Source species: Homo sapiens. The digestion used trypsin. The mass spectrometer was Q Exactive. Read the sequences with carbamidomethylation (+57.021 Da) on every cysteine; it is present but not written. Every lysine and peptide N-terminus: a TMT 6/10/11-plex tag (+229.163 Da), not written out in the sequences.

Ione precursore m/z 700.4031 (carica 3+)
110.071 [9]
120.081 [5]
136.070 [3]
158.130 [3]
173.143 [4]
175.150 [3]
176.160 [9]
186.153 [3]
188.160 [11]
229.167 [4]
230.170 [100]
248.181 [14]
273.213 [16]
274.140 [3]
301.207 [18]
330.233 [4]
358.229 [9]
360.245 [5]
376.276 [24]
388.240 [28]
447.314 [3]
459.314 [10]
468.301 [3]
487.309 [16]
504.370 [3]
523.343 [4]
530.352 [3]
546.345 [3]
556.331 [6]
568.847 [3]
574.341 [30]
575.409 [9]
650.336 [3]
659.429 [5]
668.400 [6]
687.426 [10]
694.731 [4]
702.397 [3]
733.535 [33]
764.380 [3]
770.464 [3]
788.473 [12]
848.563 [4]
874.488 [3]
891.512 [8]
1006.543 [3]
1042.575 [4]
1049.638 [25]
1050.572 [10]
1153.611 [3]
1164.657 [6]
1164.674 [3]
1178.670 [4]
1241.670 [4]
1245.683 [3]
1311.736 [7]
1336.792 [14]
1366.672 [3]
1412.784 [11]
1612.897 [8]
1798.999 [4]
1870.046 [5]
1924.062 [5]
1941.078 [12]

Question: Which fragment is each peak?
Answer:
230.170  whole tag
733.535  y2+
574.341  b4+
388.240  b2+
1049.638  y5+
376.276  y1+
301.207  b1+
487.309  b3+
273.213  a1+
788.473  b6+
1412.784  y8+
459.314  a3+
1050.572  b8+
687.426  b5+
1612.897  y10+
1311.736  y7+
556.331  b4-H2O+
1164.657  y6+
120.081  imm. F
360.245  a2+
659.429  a5+
694.731  prec-NH3+++
848.563  y3+
1798.999  y12+
1366.672  b11+
468.301  y4++
546.345  a4+
770.464  b6-H2O+
274.140  SVS internal

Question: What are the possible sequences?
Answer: ASVSITFDNSDKK
Chance of being right: 0.99

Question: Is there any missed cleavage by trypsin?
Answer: The missed-cleavage count is 1, with no cut after K12.

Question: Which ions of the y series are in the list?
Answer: y1, y2, y3, y4, y5, y6, y7, y8, y10 and y12.